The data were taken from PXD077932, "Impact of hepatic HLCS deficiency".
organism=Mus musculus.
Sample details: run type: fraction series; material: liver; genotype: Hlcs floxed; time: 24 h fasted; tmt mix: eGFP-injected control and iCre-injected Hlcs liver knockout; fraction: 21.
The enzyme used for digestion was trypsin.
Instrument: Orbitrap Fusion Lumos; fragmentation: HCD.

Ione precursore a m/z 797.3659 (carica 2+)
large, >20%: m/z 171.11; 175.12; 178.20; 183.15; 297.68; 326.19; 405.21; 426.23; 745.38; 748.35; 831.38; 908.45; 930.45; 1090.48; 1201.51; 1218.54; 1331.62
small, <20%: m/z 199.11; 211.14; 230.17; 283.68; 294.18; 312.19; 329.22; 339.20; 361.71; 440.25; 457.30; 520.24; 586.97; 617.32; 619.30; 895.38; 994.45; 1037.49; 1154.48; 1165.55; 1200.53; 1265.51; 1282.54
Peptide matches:
* TPLQC(cam)VM(ox)EVDTER: 99%
Molecular formula: C64H108N18O25S2 | Backbone bonds with an ion: 10 of 12 | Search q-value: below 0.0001 | Taxon: Mus musculus | Order not fixed by the main ion series: T1-P2, T11-E12
Assigned peaks: y9-CH4SO at 1090.48, y7-CH4SO at 831.38, y10-CH4SO at 1218.54, y3 at 405.21, y8-CH4SO at 930.45, y11-CH4SO at 1331.62, y1 at 175.12, a2 at 171.11, y6 at 748.35, b2 at 199.11, b3 at 312.19, y5 at 619.30, int PLQ at 339.20, y9 at 1154.48, b3-H2O at 294.18, y4 at 520.24, y8 at 994.45, y7 at 895.38, y10-NH3 at 1265.51, b4 at 440.25, y10 at 1282.54